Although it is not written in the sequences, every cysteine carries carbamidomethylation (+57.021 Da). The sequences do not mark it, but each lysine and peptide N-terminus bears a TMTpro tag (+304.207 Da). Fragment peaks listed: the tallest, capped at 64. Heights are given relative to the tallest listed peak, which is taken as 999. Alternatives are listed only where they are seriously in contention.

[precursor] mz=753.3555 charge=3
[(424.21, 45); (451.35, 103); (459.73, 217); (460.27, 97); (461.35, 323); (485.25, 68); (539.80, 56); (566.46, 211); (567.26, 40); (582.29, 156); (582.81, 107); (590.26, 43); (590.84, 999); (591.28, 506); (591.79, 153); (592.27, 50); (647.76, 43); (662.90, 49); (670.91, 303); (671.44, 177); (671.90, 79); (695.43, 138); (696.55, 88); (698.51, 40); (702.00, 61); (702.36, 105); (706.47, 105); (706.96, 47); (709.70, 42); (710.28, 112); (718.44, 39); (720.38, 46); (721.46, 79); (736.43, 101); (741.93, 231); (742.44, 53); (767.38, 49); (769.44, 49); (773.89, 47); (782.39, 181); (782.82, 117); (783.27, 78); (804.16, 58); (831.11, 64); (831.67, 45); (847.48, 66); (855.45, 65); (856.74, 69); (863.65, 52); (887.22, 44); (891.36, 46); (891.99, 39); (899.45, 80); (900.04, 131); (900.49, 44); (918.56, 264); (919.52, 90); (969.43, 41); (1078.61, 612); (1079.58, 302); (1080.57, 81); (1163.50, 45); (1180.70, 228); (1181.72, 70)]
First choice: GVPCEACPNNCEDK
Confidence: 99%
Modifications: only the fixed ones | Monoisotopic mass: 2257.0423 Da | Precursor mass error: +1.1 ppm | Explained intensity: 53% | Bonds covered: 9 of 13 | Source protein: Cysteine-rich secretory protein 1 (CRISP1, Q9XSD3) | Position in protein: 192-205 | Taxon: Macaca mulatta | Measured neutral mass: 2257.045 Da | Residues the ladder does not order: G1-V2, P3-C4, P8-N10
Fragment ions: y1 (451.35); b2 (461.35); b7^2 (539.80); y2 (566.46); y7^2 (590.84); y8^2 (670.91); y3 (695.43); b10^2 (702.36); y9^2 (706.47); b4 (718.44); b11^2 (782.39); b5 (847.48); y4 (855.45); y12^2 (899.45); b6 (918.56); b6 isotope (919.52); b7 (1078.61); b7 isotope (1079.58); y7 (1180.70); y7 isotope (1181.72)

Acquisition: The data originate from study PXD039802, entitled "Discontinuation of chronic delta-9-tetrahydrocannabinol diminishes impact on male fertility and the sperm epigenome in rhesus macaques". Taxonomy: Macaca mulatta. Conditions of this sample: run type: fraction series; material: seminal fluid; mixed conditions: pre-THC, moderate THC, heavy THC and post-discontinuation samples plus pooled reference. Protease: trypsin. Instrument | Orbitrap Fusion. Fragments were measured at unit resolution, so match them within 0.5 m/z.